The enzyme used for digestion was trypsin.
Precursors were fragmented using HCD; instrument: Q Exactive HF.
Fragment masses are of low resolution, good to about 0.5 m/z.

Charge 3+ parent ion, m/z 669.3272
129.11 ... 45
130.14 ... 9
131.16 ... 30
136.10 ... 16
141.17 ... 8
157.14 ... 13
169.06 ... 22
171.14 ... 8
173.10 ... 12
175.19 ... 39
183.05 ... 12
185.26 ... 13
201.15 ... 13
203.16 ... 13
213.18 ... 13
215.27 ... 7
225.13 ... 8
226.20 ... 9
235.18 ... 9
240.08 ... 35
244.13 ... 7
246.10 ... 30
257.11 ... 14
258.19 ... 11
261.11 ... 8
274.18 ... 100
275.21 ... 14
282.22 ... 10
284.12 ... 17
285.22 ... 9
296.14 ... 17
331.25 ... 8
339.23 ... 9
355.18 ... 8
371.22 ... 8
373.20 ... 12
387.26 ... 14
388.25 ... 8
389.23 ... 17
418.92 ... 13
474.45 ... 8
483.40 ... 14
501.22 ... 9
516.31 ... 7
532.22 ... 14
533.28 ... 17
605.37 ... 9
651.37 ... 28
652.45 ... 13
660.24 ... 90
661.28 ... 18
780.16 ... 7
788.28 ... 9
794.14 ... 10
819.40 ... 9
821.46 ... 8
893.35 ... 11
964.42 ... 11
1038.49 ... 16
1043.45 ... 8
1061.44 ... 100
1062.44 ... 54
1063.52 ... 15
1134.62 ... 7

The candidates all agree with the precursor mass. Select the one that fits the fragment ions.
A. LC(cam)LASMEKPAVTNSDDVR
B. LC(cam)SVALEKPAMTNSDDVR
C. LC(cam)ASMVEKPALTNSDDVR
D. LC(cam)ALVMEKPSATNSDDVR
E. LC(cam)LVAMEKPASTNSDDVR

E
Number of matched b and y ions: 6 for A, 5 for B, 6 for C, 8 for D and 10 for E.

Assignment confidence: 98%
Annotation:
175.19  y1 +R
389.23  y3 +DV
296.14  y5++ +SD
893.35  y8 +STN
964.42  y9 +A
1061.44  y10 +P
660.24  y12++ +EK
387.26  b3 +LC(cam)L
157.14  y1-H2O
371.22  y3-H2O
1043.45  y10-H2O
246.10  a2
257.11  y2-NH3 or b2-NH3
274.18  y2 or b2
1062.44  y10 M+1